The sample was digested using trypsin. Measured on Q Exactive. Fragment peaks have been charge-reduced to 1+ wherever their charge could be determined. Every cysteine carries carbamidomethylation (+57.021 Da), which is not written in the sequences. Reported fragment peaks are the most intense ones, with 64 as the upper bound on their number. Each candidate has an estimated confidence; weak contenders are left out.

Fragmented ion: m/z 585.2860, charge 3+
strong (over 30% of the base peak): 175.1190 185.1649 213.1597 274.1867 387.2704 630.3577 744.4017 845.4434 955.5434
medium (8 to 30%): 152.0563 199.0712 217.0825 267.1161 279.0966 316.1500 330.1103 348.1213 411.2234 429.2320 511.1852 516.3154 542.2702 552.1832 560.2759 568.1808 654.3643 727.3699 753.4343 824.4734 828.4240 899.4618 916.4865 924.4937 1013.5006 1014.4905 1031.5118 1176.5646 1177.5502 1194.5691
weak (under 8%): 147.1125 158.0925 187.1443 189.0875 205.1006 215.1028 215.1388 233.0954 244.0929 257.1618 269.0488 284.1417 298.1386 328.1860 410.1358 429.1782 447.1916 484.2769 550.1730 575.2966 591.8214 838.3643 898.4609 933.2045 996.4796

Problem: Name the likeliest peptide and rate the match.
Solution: IVDTMYN[Deamidated]ATNNELVR
Est. probability: 99%
Runners-up: none close

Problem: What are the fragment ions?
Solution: [(158.0925, "y1-NH3"), (175.1190, "y1"), (185.1649, "a2"), (189.0875, "int DT-CO"), (199.0712, "int DT-H2O"), (205.1006, "int TM-CO"), (213.1597, "b2"), (215.1028, "int VD"), (217.0825, "int DT"), (233.0954, "int TM"), (244.0929, "int NE"), (257.1618, "y2-NH3"), (274.1867, "y2"), (279.0966, "int YN[Deamidated]"), (298.1386, "int VDT-H2O"), (316.1500, "int VDT"), (328.1860, "b3"), (330.1103, "int DTM-H2O"), (348.1213, "int DTM"), (387.2704, "y3"), (410.1358, "int MYN[Deamidated]"), (411.2234, "b4-H2O"), (429.2320, "b4"), (447.1916, "int VDTM"), (511.1852, "int DTMY"), (516.3154, "y4"), (542.2702, "b5-H2O"), (560.2759, "b5"), (630.3577, "y5"), (727.3699, "y6-NH3"), (744.4017, "y6"), (828.4240, "y7-NH3"), (838.3643, "b7"), (845.4434, "y7"), (899.4618, "y8-NH3"), (916.4865, "y8"), (1013.5006, "y9-H2O"), (1014.4905, "y9-NH3"), (1031.5118, "y9"), (1176.5646, "y10-H2O"), (1177.5502, "y10-NH3"), (1194.5691, "y10")]

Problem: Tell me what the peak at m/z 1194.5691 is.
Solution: The ion y10 accounts for m/z 1194.5691: the last 10 residues (YNATNNELVR), charge 1+.

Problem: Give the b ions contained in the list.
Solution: b2, b3, b4, b5 and b7.